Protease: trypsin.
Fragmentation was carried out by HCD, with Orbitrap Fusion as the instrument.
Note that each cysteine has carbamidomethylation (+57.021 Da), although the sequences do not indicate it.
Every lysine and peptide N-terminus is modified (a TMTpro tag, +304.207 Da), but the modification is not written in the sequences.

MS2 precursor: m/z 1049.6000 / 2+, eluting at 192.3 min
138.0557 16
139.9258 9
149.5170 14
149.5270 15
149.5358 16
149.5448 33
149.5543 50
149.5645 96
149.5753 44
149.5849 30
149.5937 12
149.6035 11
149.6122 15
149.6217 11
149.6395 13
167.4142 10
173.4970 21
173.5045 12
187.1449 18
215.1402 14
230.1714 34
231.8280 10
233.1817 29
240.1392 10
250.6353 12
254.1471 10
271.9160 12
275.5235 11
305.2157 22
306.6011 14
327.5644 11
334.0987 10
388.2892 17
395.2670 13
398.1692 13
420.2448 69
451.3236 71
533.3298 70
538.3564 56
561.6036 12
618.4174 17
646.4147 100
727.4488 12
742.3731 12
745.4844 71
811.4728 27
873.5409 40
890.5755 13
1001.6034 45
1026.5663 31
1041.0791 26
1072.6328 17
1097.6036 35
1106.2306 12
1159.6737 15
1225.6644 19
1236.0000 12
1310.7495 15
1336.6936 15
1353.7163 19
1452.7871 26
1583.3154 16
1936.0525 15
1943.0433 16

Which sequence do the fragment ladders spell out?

Taking the precursor at m/z 1049.6000 with its charge of 2+, we get a neutral mass of 2097.185 Da.

y ions: C-terminus first, starting mass water plus a proton (19.018):
y1 451.3236: +432.3058 = K(+304.21)
y2 538.3564: +87.0328 = S
y4 811.4728: +273.1164 = tentatively C(+57.02) + L/I, or S + W, order unknown
y6 1026.5663: +215.0935 = tentatively N + T, or Q + S, order unknown
y7 1097.6036: +71.0373 = A
y8 1225.6644: +128.0608 = Q
y9 1353.7163: +128.0519 = Q
y10 1452.7871: +99.0708 = V
Spacing between the final y ion and MH+: 645.41 = residues left unassigned

Reading the b ions from the N-terminus, with a proton (1.007) as the start:
b1 420.2448: +419.2375 = D with the terminal +304.21
b2 533.3298: +113.0850 = L/I
b3 646.4147: +113.0849 = L/I
b4 745.4844: +99.0697 = V
b5 873.5409: +128.0565 = Q
b6 1001.6034: +128.0625 = Q
b7 1072.6328: +71.0294 = A
b8 1159.6737: +87.0409 = S

From b 1159.6737, y 811.4728 and the neutral mass: 128.05 = Q

That gives DLLVQQASQ(273.1164 Da)SK; these steps do not settle the rest. Read L as L or I.

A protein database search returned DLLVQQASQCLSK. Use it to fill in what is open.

273.1164: C[Carbamidomethyl]L, 273.115 by calculation
Whole peptide: calculated 2097.175 Da, measured 2097.185.

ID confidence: secure
Identified fragments: 305.2157 whole tag, 420.2448 b1, 451.3236 y1, 533.3298 b2, 538.3564 y2, 618.4174 a3, 646.4147 b3, 745.4844 b4, 811.4728 y4, 873.5409 b5, 1001.6034 b6, 1026.5663 y6, 1072.6328 b7, 1097.6036 y7, 1159.6737 b8, 1225.6644 y8, 1336.6936 y9-NH3, 1353.7163 y9, 1452.7871 y10